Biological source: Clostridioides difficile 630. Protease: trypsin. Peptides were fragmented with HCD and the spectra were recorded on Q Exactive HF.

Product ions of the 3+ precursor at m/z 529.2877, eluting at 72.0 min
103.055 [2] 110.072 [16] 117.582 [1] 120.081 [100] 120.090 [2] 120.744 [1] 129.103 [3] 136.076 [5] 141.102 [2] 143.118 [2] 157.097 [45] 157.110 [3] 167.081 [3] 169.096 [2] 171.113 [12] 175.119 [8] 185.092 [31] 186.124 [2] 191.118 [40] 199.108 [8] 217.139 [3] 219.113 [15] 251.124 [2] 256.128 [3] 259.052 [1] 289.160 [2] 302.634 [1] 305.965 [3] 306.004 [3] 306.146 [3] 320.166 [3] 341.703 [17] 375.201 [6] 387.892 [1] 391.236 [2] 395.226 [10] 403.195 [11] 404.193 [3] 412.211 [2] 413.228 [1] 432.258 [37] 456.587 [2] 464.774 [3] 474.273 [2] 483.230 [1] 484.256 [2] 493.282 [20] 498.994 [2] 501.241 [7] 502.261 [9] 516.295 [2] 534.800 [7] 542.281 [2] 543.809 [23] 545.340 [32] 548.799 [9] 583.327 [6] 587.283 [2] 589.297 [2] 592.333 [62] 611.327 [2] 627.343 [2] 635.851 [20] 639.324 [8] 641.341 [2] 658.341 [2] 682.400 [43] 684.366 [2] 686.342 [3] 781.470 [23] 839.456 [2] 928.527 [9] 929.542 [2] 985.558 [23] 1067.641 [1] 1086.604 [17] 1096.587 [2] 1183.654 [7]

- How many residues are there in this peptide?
  It contains 15 residues.

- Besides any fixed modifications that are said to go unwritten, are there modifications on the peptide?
  No, none.

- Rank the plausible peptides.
  FAPSPTGFVHIGSLR
P(correct): 0.99

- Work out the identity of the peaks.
  110.072  immonium H
120.081  immonium F
141.102  internal-AP-CO
143.118  internal-IG-CO
157.097  internal-PS-CO
167.081  internal-PS-H2O
169.096  internal-AP
171.113  internal-IG
175.119  y1
185.092  internal-PS
191.118  a2
199.108  internal-PT
219.113  b2
256.128  internal-APS
306.146  internal-TGF
341.703  y6++
375.201  a4
391.236  y7++
403.195  b4
432.258  y4
456.587  y13+++
464.774  y8++
493.282  y9++
534.800  y10-H2O++
543.809  y10++
545.340  y5
583.327  y11-H2O++
587.283  internal-PSPTGF
592.333  y11++
627.343  y12-NH3++
635.851  y12++
639.324  internal-PTGFVH
682.400  y6
684.366  y13++
781.470  y7
928.527  y8
985.558  y9
1086.604  y10
1183.654  y11